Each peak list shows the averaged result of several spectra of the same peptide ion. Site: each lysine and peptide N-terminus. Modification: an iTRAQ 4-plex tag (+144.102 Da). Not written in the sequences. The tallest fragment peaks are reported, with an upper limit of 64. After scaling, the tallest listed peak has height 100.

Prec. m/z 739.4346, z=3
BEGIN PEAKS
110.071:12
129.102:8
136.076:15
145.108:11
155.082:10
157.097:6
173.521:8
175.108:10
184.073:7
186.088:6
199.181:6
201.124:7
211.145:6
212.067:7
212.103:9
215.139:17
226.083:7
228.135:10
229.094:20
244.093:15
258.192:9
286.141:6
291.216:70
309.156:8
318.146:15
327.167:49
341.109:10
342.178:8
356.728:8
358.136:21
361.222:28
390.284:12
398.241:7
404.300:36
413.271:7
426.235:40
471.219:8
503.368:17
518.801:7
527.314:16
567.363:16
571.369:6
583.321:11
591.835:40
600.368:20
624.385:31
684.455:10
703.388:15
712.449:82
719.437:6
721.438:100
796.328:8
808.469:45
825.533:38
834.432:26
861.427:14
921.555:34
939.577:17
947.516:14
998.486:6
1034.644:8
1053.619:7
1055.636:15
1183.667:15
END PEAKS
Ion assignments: 291.216 -> y(1) +K, 404.300 -> y(2) +I, 567.363 -> y(3) +Y, 624.385 -> y(4) +G, 721.438 -> y(5) +P, 361.222 -> y(5)++, 808.469 -> y(6) +S, 921.555 -> y(7) +L, 1034.644 -> y(8) +I, 258.192 -> b(1) +L, 712.449 -> b(5), 825.533 -> b(6) +I, 939.577 -> b(7) +N, 1053.619 -> b(8) +N, 684.455 -> a(5), 155.082 -> internal PG, 201.124 -> internal LS, 226.083 -> internal NE-H2O, 228.135 -> internal IN, 229.094 -> internal NN, 244.093 -> internal NE, 318.146 -> internal PGY, 342.178 -> internal INN, 358.136 -> internal NNE, 471.219 -> internal INNE, 136.076 -> immonium Y, 145.108 -> cleaved tag
Sequence: LINNIINNEILSPGYIK [99%]
Mods: only the fixed ones | Formula: C96[13C]6H170N24[15N]2O28 | Calculated mass: 2215.2820 Da | Intensity explained: 58% | Protein: MATH and LRR domain-containing protein PFE0570w (PFE0570w, Q8I3Z1) | Residues: 863-879 | Order not shown by the fragments: I2-I5

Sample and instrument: Source organism: Plasmodium falciparum. Tandem mass spectra were obtained by HCD.